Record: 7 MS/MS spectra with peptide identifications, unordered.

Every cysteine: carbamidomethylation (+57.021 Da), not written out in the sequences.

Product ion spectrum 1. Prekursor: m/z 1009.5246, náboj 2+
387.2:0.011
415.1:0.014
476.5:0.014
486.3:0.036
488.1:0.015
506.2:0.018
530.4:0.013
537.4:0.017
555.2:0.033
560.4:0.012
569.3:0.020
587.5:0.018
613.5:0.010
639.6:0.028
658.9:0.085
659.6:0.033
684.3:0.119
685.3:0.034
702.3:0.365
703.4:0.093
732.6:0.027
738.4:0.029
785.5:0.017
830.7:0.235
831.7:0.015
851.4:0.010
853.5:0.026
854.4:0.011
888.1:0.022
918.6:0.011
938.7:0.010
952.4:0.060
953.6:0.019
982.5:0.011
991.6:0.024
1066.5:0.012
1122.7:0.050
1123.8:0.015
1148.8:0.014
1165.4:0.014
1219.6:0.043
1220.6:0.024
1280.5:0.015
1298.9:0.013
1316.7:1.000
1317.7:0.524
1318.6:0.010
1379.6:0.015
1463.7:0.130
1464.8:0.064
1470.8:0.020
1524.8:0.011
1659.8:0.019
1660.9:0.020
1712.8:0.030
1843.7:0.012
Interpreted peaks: 639.6 y5, 738.4 y6 +V, 853.5 y7 +D, 952.4 y8 +V, 1122.7 y10 +GI, 1219.6 y11 +P, 1316.7 y12 +P, 658.9 y12(2+), 1463.7 y13 +F, 732.6 y13(2+), 830.7 y15(2+) +PV, 888.1 y16(2+) +D, 555.2 b6, 702.3 b7 +F, 1712.8 b17, 684.3 b7-H2O, 685.3 b7-H2O isotope, 703.4 b7 isotope, 854.4 y7 isotope, 1123.8 y10 isotope, 1220.6 y11 isotope, 1317.7 y12 isotope, 1464.8 y13 isotope
Match: AATDPVFPPGIVDVYGIMR
ID confidence: very strong
Other contenders: none
PTMs: none
Matched intensity: 85%
Bond coverage: 11 of 18
Protein: Dehydrogenase-like protein (Os02g0556100, B9F0J7)
Precursor neutral mass: 2017.035 Da

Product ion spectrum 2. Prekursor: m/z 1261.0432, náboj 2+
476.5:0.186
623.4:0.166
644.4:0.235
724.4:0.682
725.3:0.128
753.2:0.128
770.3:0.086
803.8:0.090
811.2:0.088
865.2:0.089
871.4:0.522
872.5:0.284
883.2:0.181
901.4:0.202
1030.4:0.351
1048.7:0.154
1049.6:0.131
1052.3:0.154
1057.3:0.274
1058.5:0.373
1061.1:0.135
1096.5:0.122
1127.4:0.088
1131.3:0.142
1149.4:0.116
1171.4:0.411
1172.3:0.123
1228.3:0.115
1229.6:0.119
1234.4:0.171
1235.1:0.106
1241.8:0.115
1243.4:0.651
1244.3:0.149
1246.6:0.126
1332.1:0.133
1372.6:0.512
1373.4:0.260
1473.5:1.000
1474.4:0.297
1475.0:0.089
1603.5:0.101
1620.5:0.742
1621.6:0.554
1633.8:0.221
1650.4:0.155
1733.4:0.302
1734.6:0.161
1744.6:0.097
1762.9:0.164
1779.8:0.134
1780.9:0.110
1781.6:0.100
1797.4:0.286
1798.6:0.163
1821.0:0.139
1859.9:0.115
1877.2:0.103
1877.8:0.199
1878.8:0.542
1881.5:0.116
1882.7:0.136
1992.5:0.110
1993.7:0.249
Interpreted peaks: 623.4 y5, 724.4 y6 +T, 871.4 y7 +F, 1057.3 y8 +W, 1171.4 y9 +N, 1372.6 y11 +NS, 1473.5 y12 +T, 1620.5 y13 +F, 1733.4 y14 +L, 1821.0 y15 +S, 1877.8 y16 +G, 1061.1 y18(2+) +QD, 644.4 b6, 901.4 b9 +GSL, 1149.4 b11 +FT, 1859.9 y16-H2O, 770.3 b8-H2O, 883.2 b9-H2O, 1030.4 b10-H2O, 1131.3 b11-H2O, 1246.6 b12-NH3, 1633.8 b15-NH3, 1779.8 b16-H2O, 725.3 y6 isotope, 872.5 y7 isotope, 1172.3 y9 isotope, 1373.4 y11 isotope, 1474.4 y12 isotope, 1621.6 y13 isotope, 1780.9 b16-H2O isotope
Match: LGDDQDGSLFTNSNWFTFDGER
ID confidence: very strong
Other contenders: none
PTMs: none
Matched intensity: 60%
Bond coverage: 12 of 21
Precursor neutral mass: 2520.072 Da

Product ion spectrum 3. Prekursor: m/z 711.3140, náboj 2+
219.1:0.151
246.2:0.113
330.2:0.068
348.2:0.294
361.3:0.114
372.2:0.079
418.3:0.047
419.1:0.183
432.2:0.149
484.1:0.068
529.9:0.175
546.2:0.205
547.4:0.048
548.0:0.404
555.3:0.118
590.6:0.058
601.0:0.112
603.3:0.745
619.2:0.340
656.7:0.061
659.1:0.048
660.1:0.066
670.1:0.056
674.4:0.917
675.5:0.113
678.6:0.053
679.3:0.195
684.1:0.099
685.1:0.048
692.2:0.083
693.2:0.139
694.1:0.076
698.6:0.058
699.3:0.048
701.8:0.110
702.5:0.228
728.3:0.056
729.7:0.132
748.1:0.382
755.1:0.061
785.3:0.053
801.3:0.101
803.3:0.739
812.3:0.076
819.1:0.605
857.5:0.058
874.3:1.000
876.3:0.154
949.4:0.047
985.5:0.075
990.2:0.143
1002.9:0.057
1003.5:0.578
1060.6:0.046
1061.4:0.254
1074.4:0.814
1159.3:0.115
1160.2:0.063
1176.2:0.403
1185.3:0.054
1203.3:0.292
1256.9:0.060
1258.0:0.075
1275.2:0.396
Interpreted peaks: 246.2 y2 +VK, 361.3 y3 +D, 432.2 y4 +A, 546.2 y5 +N, 603.3 y6 +G, 674.4 y7 +A, 803.3 y8 +E, 874.3 y9 +A, 1003.5 y10 +E, 1074.4 y11 +A, 1203.3 y12 +E, 219.1 b2 +M[Oxidation]A, 348.2 b3 +E, 419.1 b4 +A, 548.0 b5 +E, 619.2 b6 +A, 748.1 b7 +E, 819.1 b8 +A, 876.3 b9 +G, 990.2 b10 +N, 1061.4 b11 +A, 1176.2 b12 +D, 1275.2 b13 +V, 785.3 y8-H2O, 857.5 y9-NH3, 985.5 y10-H2O, 529.9 b5-H2O, 601.0 b6-H2O, 801.3 b8-H2O, 1159.3 b12-NH3, 702.5 prec-H2O(2+), 547.4 y5 isotope, 675.5 y7 isotope, 1160.2 b12-NH3 isotope
Match: M[Oxidation]AEAEAEAGNADVK
ID confidence: very strong
Other contenders: none
PTMs: oxidation on M1
Matched intensity: 82%
Bond coverage: 12 of 13
Precursor neutral mass: 1420.613 Da

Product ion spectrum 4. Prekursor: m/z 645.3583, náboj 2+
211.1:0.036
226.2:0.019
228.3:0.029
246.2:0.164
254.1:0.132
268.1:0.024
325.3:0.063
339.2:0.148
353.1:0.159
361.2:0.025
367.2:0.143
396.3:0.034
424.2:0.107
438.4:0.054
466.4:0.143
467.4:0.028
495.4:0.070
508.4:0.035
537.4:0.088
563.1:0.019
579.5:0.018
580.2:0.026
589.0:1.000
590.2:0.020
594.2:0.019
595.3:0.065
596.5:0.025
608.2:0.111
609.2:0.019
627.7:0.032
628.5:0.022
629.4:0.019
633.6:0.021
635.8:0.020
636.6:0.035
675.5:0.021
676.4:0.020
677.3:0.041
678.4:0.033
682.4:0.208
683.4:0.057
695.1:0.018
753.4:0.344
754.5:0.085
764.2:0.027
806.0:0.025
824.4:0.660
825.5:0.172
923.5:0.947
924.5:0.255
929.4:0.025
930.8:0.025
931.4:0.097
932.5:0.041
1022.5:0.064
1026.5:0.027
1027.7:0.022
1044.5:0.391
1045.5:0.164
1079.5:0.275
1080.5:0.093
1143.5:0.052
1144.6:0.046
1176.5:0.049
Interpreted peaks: 246.2 y2 +VK, 361.2 y3 +D, 508.4 y4 +F, 595.3 y5 +S, 682.4 y6 +S, 753.4 y7 +A, 824.4 y8 +A, 923.5 y9 +V, 1022.5 y10 +V, 1079.5 y11 +G, 589.0 y12(2+) +P, 211.1 b2 +IP, 268.1 b3 +G, 367.2 b4 +V, 466.4 b5 +V, 537.4 b6 +A, 1044.5 b11, 677.3 b8-H2O, 1026.5 b11-H2O, 339.2 a4, 438.4 a5, 636.6 prec-H2O(2+), 467.4 b5 isotope, 683.4 y6 isotope, 754.5 y7 isotope, 825.5 y8 isotope, 924.5 y9 isotope, 1045.5 b11 isotope, 1080.5 y11 isotope
Match: IPGVVAASSFDVK
ID confidence: very strong
Other contenders: none
PTMs: none
Matched intensity: 80%
Bond coverage: 11 of 12
Precursor neutral mass: 1288.702 Da

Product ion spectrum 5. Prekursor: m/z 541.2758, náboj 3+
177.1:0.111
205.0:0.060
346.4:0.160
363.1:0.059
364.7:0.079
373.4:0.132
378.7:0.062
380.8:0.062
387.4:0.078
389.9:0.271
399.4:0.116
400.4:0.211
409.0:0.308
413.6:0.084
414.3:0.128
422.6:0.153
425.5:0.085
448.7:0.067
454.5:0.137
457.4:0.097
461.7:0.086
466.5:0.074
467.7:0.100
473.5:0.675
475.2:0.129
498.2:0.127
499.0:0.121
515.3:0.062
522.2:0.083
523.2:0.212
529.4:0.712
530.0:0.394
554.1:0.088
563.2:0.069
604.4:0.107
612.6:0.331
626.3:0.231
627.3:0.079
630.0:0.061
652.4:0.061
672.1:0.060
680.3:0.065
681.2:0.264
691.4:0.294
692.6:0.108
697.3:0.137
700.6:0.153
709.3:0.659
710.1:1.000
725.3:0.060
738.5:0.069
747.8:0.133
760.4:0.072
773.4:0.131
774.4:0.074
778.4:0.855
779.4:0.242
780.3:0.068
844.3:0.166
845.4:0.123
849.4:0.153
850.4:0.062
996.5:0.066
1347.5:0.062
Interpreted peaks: 475.2 y4, 604.4 y5 +E, 691.4 y6 +S, 778.4 y7 +S, 389.9 y7(2+), 849.4 y8 +A, 425.5 y8(2+), 996.5 y9 +F, 612.6 y11(2+) +VQ, 409.0 y11(3+), 681.2 y12(2+) +H, 454.5 y12(3+), 709.3 y13(2+) +G, 473.5 y13(3+), 205.0 b2 +GF, 498.2 b5 +GHV, 626.3 b6 +Q, 773.4 b7 +F, 387.4 b7(2+), 844.3 b8 +A, 422.6 b8(2+), 1347.5 b13, 738.5 b14(2+) +K, 760.4 y7-H2O, 380.8 y7-H2O(2+), 700.6 y13-H2O(2+), 413.6 b8-H2O(2+), 177.1 a2, 346.4 y3 or y6(2+), 627.3 b6 isotope, 692.6 y6 isotope, 774.4 b7 isotope, 779.4 y7 isotope, 850.4 y8 isotope
Match: GFGHVQFASSEEAKK
ID confidence: very strong
Other contenders: none
PTMs: none
Matched intensity: 58%
Bond coverage: 12 of 14
Protein: Nucleolin 1 (Os08g0192900, Q6Z1C0)
Precursor neutral mass: 1620.806 Da

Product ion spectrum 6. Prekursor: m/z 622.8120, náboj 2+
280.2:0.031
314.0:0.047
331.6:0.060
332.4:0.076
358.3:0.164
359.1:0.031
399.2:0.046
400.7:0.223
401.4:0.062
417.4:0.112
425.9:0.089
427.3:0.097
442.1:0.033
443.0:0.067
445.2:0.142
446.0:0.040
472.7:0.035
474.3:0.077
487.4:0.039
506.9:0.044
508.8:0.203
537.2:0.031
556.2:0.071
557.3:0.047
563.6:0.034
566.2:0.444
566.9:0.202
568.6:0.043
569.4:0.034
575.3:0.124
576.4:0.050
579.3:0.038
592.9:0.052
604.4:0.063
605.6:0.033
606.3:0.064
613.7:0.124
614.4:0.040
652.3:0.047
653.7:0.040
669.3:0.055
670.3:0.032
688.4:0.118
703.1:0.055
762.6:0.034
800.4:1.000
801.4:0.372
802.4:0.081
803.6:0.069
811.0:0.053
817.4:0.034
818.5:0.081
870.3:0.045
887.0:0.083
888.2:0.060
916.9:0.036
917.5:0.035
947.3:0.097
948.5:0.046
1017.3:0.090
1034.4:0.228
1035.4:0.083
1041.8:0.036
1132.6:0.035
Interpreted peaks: 358.3 y4, 703.1 y7 +SEE, 800.4 y8 +P, 400.7 y8(2+), 947.3 y9 +F, 1034.4 y10 +S, 566.2 y11(2+) +P, 445.2 b4, 1017.3 y10-NH3, 508.8 y10-H2O(2+), 280.2 b3-H2O, 427.3 b4-H2O, 417.4 a4, 613.7 prec-H2O(2+), 359.1 y4 isotope, 446.0 b4 isotope, 801.4 y8 isotope, 948.5 y9 isotope, 1035.4 y10 isotope
Match: LPSFPSEEPGGK
ID confidence: very strong
Other contenders: none
PTMs: none
Matched intensity: 58%
Bond coverage: 6 of 11
Precursor neutral mass: 1243.609 Da

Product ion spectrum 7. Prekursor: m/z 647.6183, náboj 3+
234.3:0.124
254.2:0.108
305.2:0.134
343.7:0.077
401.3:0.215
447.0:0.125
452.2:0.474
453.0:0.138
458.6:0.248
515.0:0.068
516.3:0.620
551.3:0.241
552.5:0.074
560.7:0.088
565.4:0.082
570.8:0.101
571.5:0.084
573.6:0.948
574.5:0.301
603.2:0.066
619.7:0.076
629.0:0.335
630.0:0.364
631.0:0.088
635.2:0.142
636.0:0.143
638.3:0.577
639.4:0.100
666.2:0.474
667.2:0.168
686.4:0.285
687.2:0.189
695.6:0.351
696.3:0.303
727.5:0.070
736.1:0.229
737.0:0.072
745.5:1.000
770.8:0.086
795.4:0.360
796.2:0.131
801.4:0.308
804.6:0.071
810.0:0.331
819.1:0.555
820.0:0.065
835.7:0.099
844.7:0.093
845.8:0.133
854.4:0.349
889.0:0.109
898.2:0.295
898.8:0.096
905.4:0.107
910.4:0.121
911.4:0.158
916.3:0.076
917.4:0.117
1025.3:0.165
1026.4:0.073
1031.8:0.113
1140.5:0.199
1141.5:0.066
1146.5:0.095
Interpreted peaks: 234.3 y2 +SK, 305.2 y3 +A, 452.2 y4 +F, 551.3 y5 +V, 666.2 y6 +D, 795.4 y7 +E, 910.4 y8 +D, 1025.3 y9 +D, 1140.5 y10 +D, 570.8 y10(2+), 770.8 y14(2+), 844.7 y15(2+) +F, 254.2 b2 +RP, 686.4 b6, 343.7 b6(2+), 801.4 b7 +D, 916.3 b8 +D, 516.3 b9(2+) +D, 1146.5 b10 +D, 573.6 b10(2+), 638.3 b11(2+) +E, 695.6 b12(2+) +D, 745.5 b13(2+) +V, 819.1 b14(2+) +F, 854.4 b15(2+) +A, 898.2 b16(2+) +S, 810.0 b14-H2O(2+), 889.0 b16-H2O(2+), 401.3 b3 or b7(2+), 453.0 y4 isotope, 667.2 y6 isotope, 1026.4 y9 isotope, 1141.5 y10 isotope
Match: RPFGDLDDDDEDVFASK
ID confidence: very strong
Other contenders: none
PTMs: none
Matched intensity: 68%
Bond coverage: 13 of 16
Precursor neutral mass: 1939.833 Da

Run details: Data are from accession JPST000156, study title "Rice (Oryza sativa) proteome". Taxon: Oryza sativa. The sample was digested using trypsin. The experiment used LTQ Orbitrap as its mass spectrometer. Low-resolution MS/MS; allow 0.5 m/z on fragment masses.